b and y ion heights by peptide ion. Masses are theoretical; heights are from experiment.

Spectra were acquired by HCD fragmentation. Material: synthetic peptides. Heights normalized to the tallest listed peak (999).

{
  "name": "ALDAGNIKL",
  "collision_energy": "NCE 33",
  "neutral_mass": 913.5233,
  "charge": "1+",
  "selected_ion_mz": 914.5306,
  "msms": {"185.128": [348, "b(2)"],"260.197": [706, "y(2)"],"300.155": [652, "b(3)"],"371.193": [210, "b(4)"],"373.281": [110, "y(3)"],"428.214": [195, "b(5)"],"542.257": [999, "b(6)"],"544.345": [167, "y(5)"],"615.382": [329, "y(6)"],"655.341": [477, "b(7)"]}
}

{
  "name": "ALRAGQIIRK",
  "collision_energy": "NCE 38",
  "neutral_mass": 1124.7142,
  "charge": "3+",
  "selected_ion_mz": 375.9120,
  "msms": {"147.113": [175, "y(1)"],"171.118": [66, "b(3)²⁺"],"185.128": [140, "b(2)"],"303.214": [337, "y(2)"],"341.230": [412, "b(3)"],"412.261": [91, "b(8)²⁺"],"412.267": [91, "b(4)"],"416.298": [999, "y(3)"],"469.288": [570, "b(5)"],"471.304": [107, "y(8)²⁺"],"527.846": [157, "y(9)²⁺"],"529.382": [444, "y(4)"],"597.347": [650, "b(6)"],"714.462": [88, "y(6)"],"785.499": [113, "y(7)"]}
}

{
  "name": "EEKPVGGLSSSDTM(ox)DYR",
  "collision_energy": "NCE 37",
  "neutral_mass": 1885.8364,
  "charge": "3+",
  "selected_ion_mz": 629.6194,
  "msms": {"175.119": [150, "y(1)"],"259.092": [32, "b(2)"],"300.626": [11, "y(4)²⁺"],"338.182": [999, "y(2)"],"351.150": [70, "y(5)²⁺"],"387.187": [24, "b(3)"],"408.663": [11, "y(6)²⁺"],"453.209": [162, "y(3)"],"583.309": [26, "b(5)"],"600.245": [145, "y(4)"],"697.352": [131, "b(7)"],"701.292": [290, "y(5)"],"810.436": [56, "b(8)"],"816.319": [215, "y(6)"],"897.468": [18, "b(9)"],"903.351": [230, "y(7)"],"984.500": [9, "b(10)"],"990.383": [169, "y(8)"],"1077.415": [91, "y(9)"],"1186.559": [12, "b(12)"]}
}

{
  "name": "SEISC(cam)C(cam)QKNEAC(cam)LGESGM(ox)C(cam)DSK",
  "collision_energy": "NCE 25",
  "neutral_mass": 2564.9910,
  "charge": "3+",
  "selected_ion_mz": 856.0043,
  "msms": {"147.113": [20, "y(1)"],"217.082": [456, "b(2)"],"234.145": [94, "y(2)"],"330.166": [183, "b(3)"],"349.172": [36, "y(3)"],"400.649": [22, "y(7)²⁺"],"417.198": [103, "b(4)"],"493.681": [30, "y(9)²⁺"],"497.210": [10, "b(8)²⁺"],"509.202": [72, "y(4)"],"550.223": [106, "y(10)²⁺"],"554.232": [57, "b(9)²⁺"],"577.229": [42, "b(5)"],"618.753": [237, "b(10)²⁺"],"630.239": [104, "y(11)²⁺"],"654.271": [202, "b(11)²⁺"],"656.238": [54, "y(5)"],"665.757": [28, "y(12)²⁺"],"713.259": [242, "y(6)"],"734.287": [229, "b(12)²⁺"],"790.829": [101, "b(13)²⁺"],"800.291": [416, "y(7)"],"819.339": [64, "b(14)²⁺"],"851.347": [87, "y(15)²⁺"],"865.318": [76, "b(7)"],"883.861": [48, "b(15)²⁺"],"915.377": [35, "y(16)²⁺"],"927.377": [29, "b(16)²⁺"],"929.334": [218, "y(8)"],"986.355": [999, "y(9)"],"993.413": [45, "b(8)"],"995.392": [101, "y(17)²⁺"],"1029.405": [14, "b(18)²⁺"],"1075.407": [105, "y(18)²⁺"],"1099.439": [262, "y(10)"],"1107.456": [39, "b(9)"],"1118.923": [339, "y(19)²⁺"],"1166.934": [23, "b(20)²⁺"],"1175.465": [100, "y(20)²⁺"],"1236.498": [51, "b(10)"],"1259.470": [199, "y(11)"],"1307.536": [164, "b(11)"],"1330.507": [40, "y(12)"],"1467.566": [60, "b(12)"]}
}

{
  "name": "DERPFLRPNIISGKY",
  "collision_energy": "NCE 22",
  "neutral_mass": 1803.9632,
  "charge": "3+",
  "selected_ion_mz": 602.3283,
  "msms": {"182.081": [789, "y(1)"],"310.176": [65, "y(2)"],"401.178": [57, "b(3)"],"454.230": [61, "y(4)"],"457.746": [98, "b(7)²⁺"],"619.836": [114, "b(10)²⁺"],"676.378": [501, "b(11)²⁺"],"702.904": [60, "y(12)²⁺"],"719.894": [522, "b(12)²⁺"],"748.404": [999, "b(13)²⁺"],"812.452": [854, "b(14)²⁺"]}
}